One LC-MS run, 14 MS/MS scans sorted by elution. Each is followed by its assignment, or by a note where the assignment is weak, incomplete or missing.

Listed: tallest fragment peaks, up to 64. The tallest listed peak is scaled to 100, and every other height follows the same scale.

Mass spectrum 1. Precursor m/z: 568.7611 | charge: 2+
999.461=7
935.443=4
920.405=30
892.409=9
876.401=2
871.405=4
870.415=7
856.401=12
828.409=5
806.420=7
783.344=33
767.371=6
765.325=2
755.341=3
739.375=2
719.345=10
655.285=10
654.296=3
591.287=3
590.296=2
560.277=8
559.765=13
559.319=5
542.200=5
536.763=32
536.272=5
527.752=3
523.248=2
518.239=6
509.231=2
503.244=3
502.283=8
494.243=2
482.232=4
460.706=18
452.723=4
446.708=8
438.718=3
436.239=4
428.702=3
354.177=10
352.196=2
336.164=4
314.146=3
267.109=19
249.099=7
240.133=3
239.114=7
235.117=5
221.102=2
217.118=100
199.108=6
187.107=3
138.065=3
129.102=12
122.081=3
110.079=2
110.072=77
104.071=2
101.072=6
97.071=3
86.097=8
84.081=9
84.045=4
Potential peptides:
#1 HEM[Oxidation]QIQHPT: 0.99
PTMs: oxidation on M3; Monoisotopic mass: 1135.5080 Da; Error: -0.3 ppm; Explained intensity: 74%; From protein: T-complex protein 1 subunit zeta (CCT6A, P40227)
Annotation: y(2)+ = 217.118, y(3)+ = 354.177, y(4)+ = 482.232, y(7)+ = 870.415, y(8)+ = 999.461, b(2)+ = 267.109, b(4)+ = 542.200, b(5)+ = 655.285, b(6)+ = 783.344, b(7)+ = 920.405, b(7)++ = 460.706, b(8)++ = 509.231, y(2)-H2O+ = 199.108, y(3)-H2O+ = 336.164, y(7)-CH4SO+ = 806.420, b(2)-H2O+ = 249.099, b(5)-CH4SO+ = 591.287, b(6)-CH4SO+ = 719.345, b(7)-CH4SO+ = 856.401, a(2)+ = 239.114, a(7)+ = 892.409, precursor-CH4SO++ = 536.763, internal-HP = 235.117, E-H2O immonium = 84.045, L/I immonium = 86.097, Q immonium = 101.072, H immonium = 110.072

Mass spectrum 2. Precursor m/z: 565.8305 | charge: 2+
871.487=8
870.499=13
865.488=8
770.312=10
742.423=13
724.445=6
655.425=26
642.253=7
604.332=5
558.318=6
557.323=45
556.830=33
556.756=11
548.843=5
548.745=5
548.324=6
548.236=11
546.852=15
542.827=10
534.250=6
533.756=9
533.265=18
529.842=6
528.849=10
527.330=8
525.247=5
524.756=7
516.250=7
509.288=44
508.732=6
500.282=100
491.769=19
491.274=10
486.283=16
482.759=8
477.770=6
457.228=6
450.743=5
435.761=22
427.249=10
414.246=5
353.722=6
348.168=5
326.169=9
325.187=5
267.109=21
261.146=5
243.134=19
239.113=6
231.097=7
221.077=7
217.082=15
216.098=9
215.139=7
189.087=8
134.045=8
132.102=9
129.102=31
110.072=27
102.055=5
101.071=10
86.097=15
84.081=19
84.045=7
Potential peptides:
#1 REKLKSQEI: 0.98
PTMs: none; Monoisotopic mass: 1129.6455 Da; Error: +0.8 ppm; Explained intensity: 41%; From protein: Kinetochore protein Nuf2 (NUF2, Q9BZD4)
Annotation: y(1)+ = 132.102, y(2)+ = 261.146, y(5)+ = 604.332, b(3)+ = 414.246, b(4)+ = 527.330, b(5)+ = 655.425, b(7)++ = 435.761, b(8)++ = 500.282, y(2)-H2O+ = 243.134, b(6)-H2O+ = 724.445, b(7)-NH3++ = 427.249, b(8)-H2O++ = 491.274, b(8)-NH3++ = 491.769, precursor-H2O++ = 556.830, internal-SQ = 216.098, E-H2O immonium = 84.045, K-NH3 immonium = 84.081, L/I immonium = 86.097, Q immonium = 101.071, E immonium = 102.055

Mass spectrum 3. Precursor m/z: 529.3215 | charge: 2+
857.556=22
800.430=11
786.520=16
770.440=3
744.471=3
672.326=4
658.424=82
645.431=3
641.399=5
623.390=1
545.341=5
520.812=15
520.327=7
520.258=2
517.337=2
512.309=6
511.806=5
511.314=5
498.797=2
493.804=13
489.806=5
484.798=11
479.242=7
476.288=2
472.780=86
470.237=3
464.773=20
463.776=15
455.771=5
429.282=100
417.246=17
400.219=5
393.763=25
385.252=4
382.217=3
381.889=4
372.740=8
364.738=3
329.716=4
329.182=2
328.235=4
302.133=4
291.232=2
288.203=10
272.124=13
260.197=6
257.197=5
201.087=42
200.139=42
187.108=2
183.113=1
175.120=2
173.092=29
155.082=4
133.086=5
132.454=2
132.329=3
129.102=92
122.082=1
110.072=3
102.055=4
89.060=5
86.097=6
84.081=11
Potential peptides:
#1 AEAKKIERL: 0.98
PTMs: none; Monoisotopic mass: 1056.6291 Da; Error: -0.7 ppm; Explained intensity: 60%; From protein: Probable U3 small nucleolar RNA-associated protein 11 (UTP11, Q9Y3A2)
Annotation: y(2)+ = 288.203, y(3)+ = 417.246, y(5)+ = 658.424, y(5)++ = 329.716, y(6)+ = 786.520, y(6)++ = 393.763, y(7)+ = 857.556, y(7)++ = 429.282, y(8)++ = 493.804, b(2)+ = 201.087, b(3)+ = 272.124, b(4)+ = 400.219, b(6)+ = 641.399, b(7)+ = 770.440, b(8)++ = 463.776, y(6)-NH3++ = 385.252, y(8)-H2O++ = 484.798, b(6)-H2O+ = 623.390, a(2)+ = 173.092, precursor-NH3++ = 520.812, internal-AK = 200.139, internal-KK = 257.197, internal-AKK = 328.235, internal-EAK = 329.182, K-NH3 immonium = 84.081, L/I immonium = 86.097, E immonium = 102.055

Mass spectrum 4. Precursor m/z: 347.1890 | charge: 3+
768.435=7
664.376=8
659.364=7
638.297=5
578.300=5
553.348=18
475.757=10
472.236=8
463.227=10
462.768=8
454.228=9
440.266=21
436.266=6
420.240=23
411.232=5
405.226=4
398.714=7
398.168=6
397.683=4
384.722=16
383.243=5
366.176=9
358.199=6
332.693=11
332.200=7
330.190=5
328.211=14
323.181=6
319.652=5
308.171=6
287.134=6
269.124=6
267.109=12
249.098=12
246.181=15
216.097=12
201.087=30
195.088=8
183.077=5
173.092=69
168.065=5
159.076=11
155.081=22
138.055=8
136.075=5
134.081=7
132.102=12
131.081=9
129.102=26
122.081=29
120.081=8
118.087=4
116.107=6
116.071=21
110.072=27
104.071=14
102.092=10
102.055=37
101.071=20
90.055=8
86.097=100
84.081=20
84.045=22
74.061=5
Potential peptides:
#1 AEASQLGHKV: 0.99
PTMs: none; Monoisotopic mass: 1038.5458 Da; Error: -0.6 ppm; Explained intensity: 62%; From protein: Talin-1 (TLN1, Q9Y490)
Annotation: y(1)+ = 118.087, y(2)+ = 246.181, y(3)+ = 383.243, y(4)+ = 440.266, y(5)+ = 553.348, y(7)+ = 768.435, y(7)++ = 384.722, y(8)++ = 420.240, b(2)+ = 201.087, y(6)-NH3+ = 664.376, y(6)-NH3++ = 332.693, y(8)-H2O++ = 411.232, y(9)-H2O++ = 475.757, b(2)-H2O+ = 183.077, a(2)+ = 173.092, internal-AS-CO = 131.081, internal-AS = 159.076, internal-GH = 195.088, internal-SQ = 216.097, internal-ASQ-H2O = 269.124, internal-ASQ = 287.134, internal-LGH = 308.171, internal-GHK = 323.181, internal-LGHK = 436.266, E-H2O immonium = 84.045, K-NH3 immonium = 84.081, L/I immonium = 86.097, Q immonium = 101.071, E immonium = 102.055, H immonium = 110.072

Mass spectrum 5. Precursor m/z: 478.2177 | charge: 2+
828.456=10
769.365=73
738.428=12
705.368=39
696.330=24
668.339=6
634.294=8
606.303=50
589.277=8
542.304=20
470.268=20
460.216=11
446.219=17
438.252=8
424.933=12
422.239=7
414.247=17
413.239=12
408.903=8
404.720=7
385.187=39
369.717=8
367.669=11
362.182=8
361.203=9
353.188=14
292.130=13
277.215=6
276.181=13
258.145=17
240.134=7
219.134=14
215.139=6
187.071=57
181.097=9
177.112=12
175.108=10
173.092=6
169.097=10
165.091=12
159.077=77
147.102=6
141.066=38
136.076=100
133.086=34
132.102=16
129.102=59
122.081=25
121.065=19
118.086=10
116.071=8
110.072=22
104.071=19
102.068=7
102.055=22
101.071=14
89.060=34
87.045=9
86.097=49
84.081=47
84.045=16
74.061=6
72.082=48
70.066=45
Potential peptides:
#1 GEYQRM[Oxidation]GV: 0.99
PTMs: oxidation on M6; Monoisotopic mass: 954.4229 Da; Error: -2.2 ppm; Explained intensity: 47%; From protein: Ribonucleoside-diphosphate reductase subunit M2 (RRM2, P31350)
Annotation: y(1)+ = 118.086, y(2)+ = 175.108, y(5)+ = 606.303, y(6)+ = 769.365, y(6)++ = 385.187, b(2)+ = 187.071, b(5)+ = 634.294, y(3)-CH4SO+ = 258.145, y(4)-CH4SO+ = 414.247, y(5)-CH4SO+ = 542.304, y(5)-NH3+ = 589.277, y(6)-CH4SO+ = 705.368, y(6)-CH4SO++ = 353.188, a(2)+ = 159.077, precursor-CH4SO++ = 446.219, V immonium = 72.082, E-H2O immonium = 84.045, Q immonium = 101.071, E immonium = 102.055, Y immonium = 136.076

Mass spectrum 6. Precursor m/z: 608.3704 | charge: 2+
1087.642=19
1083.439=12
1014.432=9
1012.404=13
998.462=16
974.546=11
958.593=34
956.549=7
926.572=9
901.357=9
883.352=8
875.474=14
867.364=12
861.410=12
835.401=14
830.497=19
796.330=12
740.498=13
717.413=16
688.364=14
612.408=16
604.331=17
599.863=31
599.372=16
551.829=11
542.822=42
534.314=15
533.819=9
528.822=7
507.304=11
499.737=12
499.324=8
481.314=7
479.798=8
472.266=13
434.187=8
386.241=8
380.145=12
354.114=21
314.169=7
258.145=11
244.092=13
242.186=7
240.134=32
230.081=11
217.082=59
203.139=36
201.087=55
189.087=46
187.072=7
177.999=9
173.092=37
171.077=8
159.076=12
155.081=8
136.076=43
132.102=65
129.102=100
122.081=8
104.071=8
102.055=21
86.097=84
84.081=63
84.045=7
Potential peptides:
#1 KEKLLKGESAL: 0.99
PTMs: none; Monoisotopic mass: 1214.7234 Da; Error: +2.3 ppm; Explained intensity: 48%; From protein: Arf-GAP with coiled-coil, ANK repeat and PH domain-containing protein 2 (ACAP2, Q15057)
Annotation: y(1)+ = 132.102, y(2)+ = 203.139, y(6)+ = 604.331, y(7)+ = 717.413, y(8)+ = 830.497, y(9)+ = 958.593, y(9)++ = 479.798, y(10)+ = 1087.642, b(2)+ = 258.145, b(3)+ = 386.241, b(4)+ = 499.324, b(5)+ = 612.408, b(6)+ = 740.498, b(8)+ = 926.572, b(9)++ = 507.304, b(10)++ = 542.822, b(2)-H2O+ = 240.134, b(4)-H2O+ = 481.314, b(10)-H2O++ = 533.819, b(10)-NH3++ = 534.314, precursor-NH3++ = 599.863, internal-SA = 159.076, internal-GE = 187.072, internal-KL = 242.186, E-H2O immonium = 84.045, K-NH3 immonium = 84.081, L/I immonium = 86.097, E immonium = 102.055
Likely co-fragmented peptide: SEYM[Oxidation]NNKEAL (2+), giving b(2)+ = 217.082, b(3)+ = 380.145, y(6)+ = 688.364, y(7)+ = 835.401, y(8)+ = 998.462, b(8)+ = 1012.404, b(9)+ = 1083.439

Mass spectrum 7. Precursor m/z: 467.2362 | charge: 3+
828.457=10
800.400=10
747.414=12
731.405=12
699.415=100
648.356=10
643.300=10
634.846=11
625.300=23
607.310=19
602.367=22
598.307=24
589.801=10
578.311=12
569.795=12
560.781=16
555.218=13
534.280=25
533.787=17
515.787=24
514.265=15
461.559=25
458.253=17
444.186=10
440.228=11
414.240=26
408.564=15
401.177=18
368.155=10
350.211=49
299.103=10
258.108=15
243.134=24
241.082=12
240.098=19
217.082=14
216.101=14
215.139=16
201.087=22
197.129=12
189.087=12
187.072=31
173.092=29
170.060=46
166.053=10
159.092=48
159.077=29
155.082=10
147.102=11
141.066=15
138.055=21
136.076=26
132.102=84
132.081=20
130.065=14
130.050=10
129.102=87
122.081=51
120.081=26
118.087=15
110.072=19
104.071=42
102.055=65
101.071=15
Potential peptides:
#1 WEQQEPGERKL: 0.99
PTMs: none; Monoisotopic mass: 1398.6892 Da; Error: -1.7 ppm; Explained intensity: 36%; From protein: Ribosome biogenesis protein BOP1 (BOP1, Q14137)
Annotation: y(1)+ = 132.102, y(5)+ = 602.367, y(6)+ = 699.415, y(6)++ = 350.211, y(7)+ = 828.457, y(10)++ = 607.310, b(3)+ = 444.186, y(9)-H2O++ = 533.787, y(9)-NH3++ = 534.280, y(10)-H2O++ = 598.307, b(4)-NH3+ = 555.218, precursor-NH3+++ = 461.559, internal-PGER = 440.228, Q immonium = 101.071, E immonium = 102.055, W immonium = 159.092

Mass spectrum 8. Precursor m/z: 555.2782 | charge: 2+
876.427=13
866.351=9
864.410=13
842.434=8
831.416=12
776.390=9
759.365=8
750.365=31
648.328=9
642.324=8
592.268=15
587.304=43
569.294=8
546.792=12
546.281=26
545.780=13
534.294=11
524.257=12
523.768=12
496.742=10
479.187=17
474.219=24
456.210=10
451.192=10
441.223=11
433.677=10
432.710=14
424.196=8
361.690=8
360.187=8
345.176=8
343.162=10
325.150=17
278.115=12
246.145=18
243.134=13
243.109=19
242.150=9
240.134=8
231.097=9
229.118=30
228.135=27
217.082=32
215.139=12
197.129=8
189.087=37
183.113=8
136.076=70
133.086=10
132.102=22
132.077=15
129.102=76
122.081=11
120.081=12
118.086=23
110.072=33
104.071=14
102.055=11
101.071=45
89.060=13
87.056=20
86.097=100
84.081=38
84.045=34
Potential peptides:
#1 SEKEIYNQV: 0.99
PTMs: none; Monoisotopic mass: 1108.5401 Da; Error: +1.6 ppm; Explained intensity: 60%; From protein: CYFIP-related Rac1 interactor B (CYRIB, Q9NUQ9)
Annotation: y(1)+ = 118.086, y(2)+ = 246.145, y(3)+ = 360.187, b(2)+ = 217.082, b(3)+ = 345.176, b(4)+ = 474.219, b(5)+ = 587.304, b(6)+ = 750.365, b(7)+ = 864.410, b(7)++ = 432.710, b(8)++ = 496.742, y(2)-H2O+ = 228.135, y(2)-NH3+ = 229.118, y(3)-NH3+ = 343.162, b(4)-H2O+ = 456.210, b(5)-H2O+ = 569.294, b(7)-NH3++ = 424.196, a(2)+ = 189.087, internal-EI-CO = 215.139, internal-NQ = 243.109, internal-EI = 243.134, internal-YN = 278.115, internal-KEIY = 534.294, E-H2O immonium = 84.045, K-NH3 immonium = 84.081, L/I immonium = 86.097, N immonium = 87.056, Q immonium = 101.071, E immonium = 102.055, Y immonium = 136.076

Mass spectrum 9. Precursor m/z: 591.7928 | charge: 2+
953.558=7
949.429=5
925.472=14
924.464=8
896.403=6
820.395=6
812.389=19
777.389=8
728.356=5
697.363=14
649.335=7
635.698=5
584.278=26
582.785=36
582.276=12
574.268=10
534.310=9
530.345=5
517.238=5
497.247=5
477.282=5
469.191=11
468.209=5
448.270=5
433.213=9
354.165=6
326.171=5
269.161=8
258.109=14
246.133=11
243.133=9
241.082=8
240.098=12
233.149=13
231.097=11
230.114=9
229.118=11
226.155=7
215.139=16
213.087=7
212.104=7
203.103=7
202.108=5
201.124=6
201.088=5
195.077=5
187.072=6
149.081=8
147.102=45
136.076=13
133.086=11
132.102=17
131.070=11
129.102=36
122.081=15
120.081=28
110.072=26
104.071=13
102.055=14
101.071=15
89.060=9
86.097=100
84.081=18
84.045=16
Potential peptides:
#1 QELDLSNNHL: 0.99
PTMs: none; Monoisotopic mass: 1181.5677 Da; Error: +2.9 ppm; Explained intensity: 53%; From protein: Leucine-rich repeat and WD repeat-containing protein 1 (LRWD1, Q9UFC0)
Annotation: y(1)+ = 132.102, y(2)+ = 269.161, y(4)+ = 497.247, y(5)+ = 584.278, y(6)+ = 697.363, y(7)+ = 812.389, y(8)+ = 925.472, b(2)+ = 258.109, b(2)-H2O+ = 240.098, b(2)-NH3+ = 241.082, b(3)-NH3+ = 354.165, b(4)-H2O+ = 468.209, b(4)-NH3+ = 469.191, b(5)-NH3+ = 582.276, b(8)-H2O+ = 896.403, b(9)-H2O++ = 517.238, a(1)+ = 101.071, a(2)+ = 230.114, precursor-H2O++ = 582.785, internal-LS = 201.124, internal-EL-CO = 215.139, internal-LD = 229.118, internal-EL = 243.133, E-H2O immonium = 84.045, L/I immonium = 86.097, E immonium = 102.055, H immonium = 110.072

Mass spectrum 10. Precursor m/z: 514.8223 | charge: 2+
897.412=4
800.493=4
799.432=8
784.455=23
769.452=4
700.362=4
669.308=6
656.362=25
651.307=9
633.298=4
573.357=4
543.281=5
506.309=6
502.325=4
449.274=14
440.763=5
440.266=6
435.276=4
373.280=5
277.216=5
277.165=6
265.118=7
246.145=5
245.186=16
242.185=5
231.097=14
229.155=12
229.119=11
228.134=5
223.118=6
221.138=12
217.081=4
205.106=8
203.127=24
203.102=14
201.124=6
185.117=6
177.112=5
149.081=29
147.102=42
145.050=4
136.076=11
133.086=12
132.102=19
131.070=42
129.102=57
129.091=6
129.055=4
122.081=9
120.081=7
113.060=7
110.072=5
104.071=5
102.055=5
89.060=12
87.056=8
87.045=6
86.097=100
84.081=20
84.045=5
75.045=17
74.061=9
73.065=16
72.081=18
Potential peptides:
#1 KEGDIIKIL: 0.99
PTMs: none; Monoisotopic mass: 1027.6277 Da; Error: +2.2 ppm; Explained intensity: 32%; From protein: Proto-oncogene vav (VAV1, P15498)
Annotation: y(1)+ = 132.102, y(2)+ = 245.186, y(3)+ = 373.280, b(5)+ = 543.281, b(6)+ = 656.362, b(7)+ = 784.455, b(8)++ = 449.274, b(8)-H2O++ = 440.266, b(8)-NH3++ = 440.763, precursor-NH3++ = 506.309, E-H2O immonium = 84.045, K-NH3 immonium = 84.081, L/I immonium = 86.097, E immonium = 102.055

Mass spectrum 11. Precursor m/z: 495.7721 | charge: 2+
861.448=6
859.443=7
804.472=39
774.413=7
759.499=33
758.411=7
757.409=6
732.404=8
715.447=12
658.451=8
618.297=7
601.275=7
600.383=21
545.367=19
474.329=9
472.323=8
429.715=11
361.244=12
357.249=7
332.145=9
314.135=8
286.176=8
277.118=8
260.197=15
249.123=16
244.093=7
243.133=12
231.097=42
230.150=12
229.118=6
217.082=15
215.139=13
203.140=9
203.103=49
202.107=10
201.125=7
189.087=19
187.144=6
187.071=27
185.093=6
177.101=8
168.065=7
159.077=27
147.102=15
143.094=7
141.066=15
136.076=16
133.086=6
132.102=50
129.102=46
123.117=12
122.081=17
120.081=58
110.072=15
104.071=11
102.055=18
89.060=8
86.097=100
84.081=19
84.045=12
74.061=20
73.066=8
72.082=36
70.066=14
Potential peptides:
#1 GEGFQRLAL: 0.99
PTMs: none; Monoisotopic mass: 989.5294 Da; Error: +0.2 ppm; Explained intensity: 35%; From protein: Sialidase-3 (NEU3, Q9UQ49)
Annotation: y(1)+ = 132.102, y(2)+ = 203.140, y(4)+ = 472.323, y(5)+ = 600.383, y(7)+ = 804.472, b(2)+ = 187.071, b(3)+ = 244.093, b(8)+ = 859.443, a(2)+ = 159.077, E-H2O immonium = 84.045, L/I immonium = 86.097, E immonium = 102.055, F immonium = 120.081

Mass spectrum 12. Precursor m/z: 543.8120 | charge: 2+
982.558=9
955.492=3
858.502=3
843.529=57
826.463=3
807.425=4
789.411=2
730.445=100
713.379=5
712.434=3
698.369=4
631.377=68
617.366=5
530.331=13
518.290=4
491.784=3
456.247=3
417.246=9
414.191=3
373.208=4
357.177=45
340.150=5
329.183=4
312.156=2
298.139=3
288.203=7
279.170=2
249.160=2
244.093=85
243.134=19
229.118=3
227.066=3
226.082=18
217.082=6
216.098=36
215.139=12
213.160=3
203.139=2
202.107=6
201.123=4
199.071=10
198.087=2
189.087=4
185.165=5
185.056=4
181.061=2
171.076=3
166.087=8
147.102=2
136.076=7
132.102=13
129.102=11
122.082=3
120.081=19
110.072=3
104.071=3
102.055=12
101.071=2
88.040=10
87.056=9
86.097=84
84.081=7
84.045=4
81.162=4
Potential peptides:
#1 NEIVTLERL: 0.50
#2 NEIVTIERL: 0.50
Mass alone cannot separate the I and L versions.
Annotation under the best match: y(1)+ = 132.102, y(2)+ = 288.203, y(3)+ = 417.246, y(4)+ = 530.331, y(5)+ = 631.377, y(6)+ = 730.445, y(7)+ = 843.529, b(2)+ = 244.093, b(3)+ = 357.177, b(4)+ = 456.247, y(6)-H2O+ = 712.434, b(2)-H2O+ = 226.082, b(2)-NH3+ = 227.066, b(3)-NH3+ = 340.150, a(1)+ = 87.056, a(2)+ = 216.098, a(3)+ = 329.183, internal-IV-CO = 185.165, internal-VT = 201.123, internal-IV = 213.160, internal-TL = 215.139, internal-EI = 243.134, E-H2O immonium = 84.045, L/I immonium = 86.097, E immonium = 102.055

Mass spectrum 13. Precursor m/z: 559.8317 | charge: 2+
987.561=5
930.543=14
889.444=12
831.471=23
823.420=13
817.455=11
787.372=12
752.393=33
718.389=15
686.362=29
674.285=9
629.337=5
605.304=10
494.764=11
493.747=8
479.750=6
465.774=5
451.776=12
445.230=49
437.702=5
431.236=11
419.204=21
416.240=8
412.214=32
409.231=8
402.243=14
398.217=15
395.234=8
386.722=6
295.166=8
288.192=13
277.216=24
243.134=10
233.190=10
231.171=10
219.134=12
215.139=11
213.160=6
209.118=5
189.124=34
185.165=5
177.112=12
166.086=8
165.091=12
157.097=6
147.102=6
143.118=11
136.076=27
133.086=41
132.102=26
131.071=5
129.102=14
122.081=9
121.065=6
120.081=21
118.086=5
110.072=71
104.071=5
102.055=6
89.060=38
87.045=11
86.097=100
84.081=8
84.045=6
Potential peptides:
#1 LHEQPLLVGI: 0.80
Annotation: y(1)+ = 132.102, y(2)+ = 189.124, y(3)+ = 288.192, b(5)+ = 605.304, b(6)+ = 718.389, b(7)+ = 831.471, b(7)++ = 416.240, b(8)+ = 930.543, b(8)++ = 465.774, b(9)+ = 987.561, E-H2O immonium = 84.045, L/I immonium = 86.097, E immonium = 102.055, H immonium = 110.072

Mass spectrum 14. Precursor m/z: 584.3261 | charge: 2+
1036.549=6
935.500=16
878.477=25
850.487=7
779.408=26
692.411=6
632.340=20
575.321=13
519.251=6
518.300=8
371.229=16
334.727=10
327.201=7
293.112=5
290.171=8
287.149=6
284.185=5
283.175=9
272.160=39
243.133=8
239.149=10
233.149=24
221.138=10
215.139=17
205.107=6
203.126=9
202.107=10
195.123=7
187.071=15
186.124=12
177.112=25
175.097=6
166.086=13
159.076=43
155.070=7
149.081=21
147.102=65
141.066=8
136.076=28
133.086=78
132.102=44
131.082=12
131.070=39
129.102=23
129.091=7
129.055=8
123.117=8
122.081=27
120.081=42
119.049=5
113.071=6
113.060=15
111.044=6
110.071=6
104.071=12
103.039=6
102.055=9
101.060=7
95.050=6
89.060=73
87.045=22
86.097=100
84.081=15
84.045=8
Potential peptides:
#1 GEGKFIFVGTL: 0.99
PTMs: none; Monoisotopic mass: 1166.6336 Da; Error: +3.5 ppm; Explained intensity: 45%; From protein: OTU domain-containing protein 7B (OTUD7B, Q6GQQ9)
Annotation: y(1)+ = 132.102, y(2)+ = 233.149, y(3)+ = 290.171, b(2)+ = 187.071, b(5)+ = 519.251, b(6)+ = 632.340, b(7)+ = 779.408, b(8)+ = 878.477, b(9)+ = 935.500, b(10)+ = 1036.549, y(2)-H2O+ = 215.139, y(3)-H2O+ = 272.160, y(4)-H2O+ = 371.229, y(5)-H2O+ = 518.300, a(2)+ = 159.076, a(8)+ = 850.487, precursor-H2O++ = 575.321, internal-GK = 186.124, E-H2O immonium = 84.045, K-NH3 immonium = 84.081, L/I immonium = 86.097, E immonium = 102.055, F immonium = 120.081

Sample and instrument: Species sampled: Homo sapiens. Conditions of this sample: strain: HMy2.C1R transfected with HLA-B*40:02; material: B lymphoblastoid cells; extract: HLA class I-bound peptides (W6/32 immunoaffinity, acid elution). No digest: the peptides were measured without adding a protease. Instrument: Q Exactive, HCD.